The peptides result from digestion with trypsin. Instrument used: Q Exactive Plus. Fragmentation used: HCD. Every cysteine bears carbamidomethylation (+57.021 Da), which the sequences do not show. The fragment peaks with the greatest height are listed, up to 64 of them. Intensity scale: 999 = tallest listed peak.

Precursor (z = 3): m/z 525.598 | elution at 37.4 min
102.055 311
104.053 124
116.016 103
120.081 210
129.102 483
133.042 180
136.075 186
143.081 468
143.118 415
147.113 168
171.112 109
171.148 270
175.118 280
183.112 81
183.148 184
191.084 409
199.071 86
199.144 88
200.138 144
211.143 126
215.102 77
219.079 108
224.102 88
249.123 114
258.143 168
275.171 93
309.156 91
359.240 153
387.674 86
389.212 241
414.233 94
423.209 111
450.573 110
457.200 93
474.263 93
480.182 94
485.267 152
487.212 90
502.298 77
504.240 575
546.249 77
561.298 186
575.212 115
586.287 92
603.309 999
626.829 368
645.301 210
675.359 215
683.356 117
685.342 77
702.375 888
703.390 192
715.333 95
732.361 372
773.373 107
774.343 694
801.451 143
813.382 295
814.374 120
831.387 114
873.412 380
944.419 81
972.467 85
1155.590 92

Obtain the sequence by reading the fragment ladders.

Precursor record: m/z 525.598 | charge 3+ | neutral mass 1573.772 Da.

In the y series, reading runs from the C-terminus and begins at water plus a proton (19.018):
y1 147.113: +128.095 = K
y2 275.171: +128.058 = Q
y3 389.212: +114.041 = N
y4 504.240: +115.028 = D
y5 603.309: +99.069 = V
y6 702.375: +99.066 = V
y7 801.451: +99.076 = V
From: last y ion; to: whole peptide (MH+); difference: 773.33 = an unresolved gap

b-ion ladder, read starting at the N-terminus, from a single proton (1.007):
b2 200.138: +199.131 = possibly A + K
b4 414.233: +214.095 = possibly D + V
b5 485.267: +71.034 = A
b6 645.301: +160.034 = C(+57.02)
b7 774.343: +129.042 = E
b8 873.412: +99.069 = V

What the steps support is <199.131><214.095>ACEVVVDNQK; they leave the rest open.

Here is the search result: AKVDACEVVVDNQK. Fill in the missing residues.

Gap 199.131 -> AK (199.132)
Gap 214.095 -> VD (214.095)
Calculated mass 1573.777 Da; observed 1573.772 Da.

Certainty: 99%
Explained peaks: 603.309 [y5], 702.375 [y6], 774.343 [b7], 504.240 [y4], 129.102 [y1-H2O], 873.412 [b8], 102.055 [imm E], 171.148 [VV-CO internal], 389.212 [y3], 645.301 [b6], 133.042 [imm C(cam)], 147.113 [y1], 258.143 [y2-NH3], 485.267 [b5], 200.138 [b2], 801.451 [y7], 414.233 [b4], 275.171 [y2], 457.200 [VDNQ internal], 586.287 [y5-NH3], 487.212 [y4-NH3], 199.144 [VV internal], 387.674 [b7 2+], 183.112 [b2-NH3], 215.102 [VD internal]